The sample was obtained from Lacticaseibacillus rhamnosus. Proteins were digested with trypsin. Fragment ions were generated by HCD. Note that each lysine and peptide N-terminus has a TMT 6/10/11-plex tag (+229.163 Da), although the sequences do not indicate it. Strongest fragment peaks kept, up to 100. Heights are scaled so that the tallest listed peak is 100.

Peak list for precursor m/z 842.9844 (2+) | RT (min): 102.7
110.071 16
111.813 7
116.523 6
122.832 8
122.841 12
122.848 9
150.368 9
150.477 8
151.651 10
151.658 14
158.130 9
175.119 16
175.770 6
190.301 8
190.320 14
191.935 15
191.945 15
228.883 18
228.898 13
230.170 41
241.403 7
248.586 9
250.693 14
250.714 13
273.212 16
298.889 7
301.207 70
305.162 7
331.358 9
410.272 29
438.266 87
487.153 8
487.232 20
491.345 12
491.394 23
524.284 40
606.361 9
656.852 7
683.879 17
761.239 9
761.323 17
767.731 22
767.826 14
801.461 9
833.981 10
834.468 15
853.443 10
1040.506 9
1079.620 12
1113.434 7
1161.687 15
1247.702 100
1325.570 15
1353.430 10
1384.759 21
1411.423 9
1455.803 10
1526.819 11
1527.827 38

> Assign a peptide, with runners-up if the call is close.
AHPALLLTDTTFR
Confidence in the match: very high

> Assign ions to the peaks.
110.071 = H immonium | 175.119 = y1 | 230.170 = tag ion | 273.212 = a1 | 301.207 = b1 | 305.162 = y2-NH3 | 410.272 = a2 | 438.266 = b2 | 524.284 = y4 | 606.361 = b4 | 683.879 = y12-H2O^2 | 833.981 = p-H2O^2 | 834.468 = p-NH3^2 | 853.443 = y7 | 1079.620 = y9 | 1161.687 = b9 | 1247.702 = y11 | 1384.759 = y12

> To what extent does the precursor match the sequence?
The m/z calculates to 842.9828, so the error is +1.9 ppm.

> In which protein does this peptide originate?
Pyruvate carboxylase (CYJ91_02640, A0AAP8J2V9), residues 524 to 536 (shared; other genes: 3).

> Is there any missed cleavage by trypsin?
Count: 0.

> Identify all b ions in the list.
b1, b2, b4 and b9.